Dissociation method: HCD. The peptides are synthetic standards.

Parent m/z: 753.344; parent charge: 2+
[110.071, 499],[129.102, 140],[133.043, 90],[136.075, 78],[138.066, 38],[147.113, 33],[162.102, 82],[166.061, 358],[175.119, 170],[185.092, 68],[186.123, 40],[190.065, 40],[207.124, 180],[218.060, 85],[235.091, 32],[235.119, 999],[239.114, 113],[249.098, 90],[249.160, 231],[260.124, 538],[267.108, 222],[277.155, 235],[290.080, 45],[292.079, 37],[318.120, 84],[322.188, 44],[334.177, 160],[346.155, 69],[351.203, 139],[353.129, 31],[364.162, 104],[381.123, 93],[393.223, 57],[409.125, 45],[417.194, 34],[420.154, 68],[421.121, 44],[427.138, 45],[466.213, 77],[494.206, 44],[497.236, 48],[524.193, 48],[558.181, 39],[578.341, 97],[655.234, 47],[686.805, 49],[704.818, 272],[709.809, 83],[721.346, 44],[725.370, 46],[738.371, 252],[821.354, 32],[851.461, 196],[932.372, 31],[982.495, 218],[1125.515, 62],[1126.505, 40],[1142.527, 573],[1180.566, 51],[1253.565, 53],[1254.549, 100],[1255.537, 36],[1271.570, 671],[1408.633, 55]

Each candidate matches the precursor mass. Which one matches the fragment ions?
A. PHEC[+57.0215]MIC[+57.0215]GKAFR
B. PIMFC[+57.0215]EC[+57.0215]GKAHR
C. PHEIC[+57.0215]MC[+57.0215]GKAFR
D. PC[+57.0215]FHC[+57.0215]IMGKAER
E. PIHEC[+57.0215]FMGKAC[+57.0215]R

A, sequence PHEC[+57.0215]MIC[+57.0215]GKAFR.

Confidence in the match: 99%
Fragment assignments: imm. H = 110.07, imm. C(cam) = 133.04, y1 = 175.12, int. GK = 186.12, int. C[+57.0215]G-CO = 190.07, a2 = 207.12, int. C[+57.0215]G = 218.06, b2 = 235.12, int. HE-CO = 239.11, int. HE-H2O = 249.10, int. HE = 267.11, int. EC[+57.0215] = 290.08, int. C[+57.0215]M = 292.08, y2 = 322.19, b3-H2O = 346.16, b3 = 364.16, y3 = 393.22, int. C[+57.0215]GKA = 417.19, int. EC[+57.0215]M = 421.12, int. HEC[+57.0215] = 427.14, b4 = 524.19, int. HEC[+57.0215]M = 558.18, y5 = 578.34, b5 = 655.23, y11^2 = 704.82, y6-NH3 = 721.35, y6 = 738.37, y7 = 851.46, y8 = 982.50, y9 = 1142.53, y10-H2O = 1253.57, y10-NH3 = 1254.55, y10 = 1271.57, y11 = 1408.63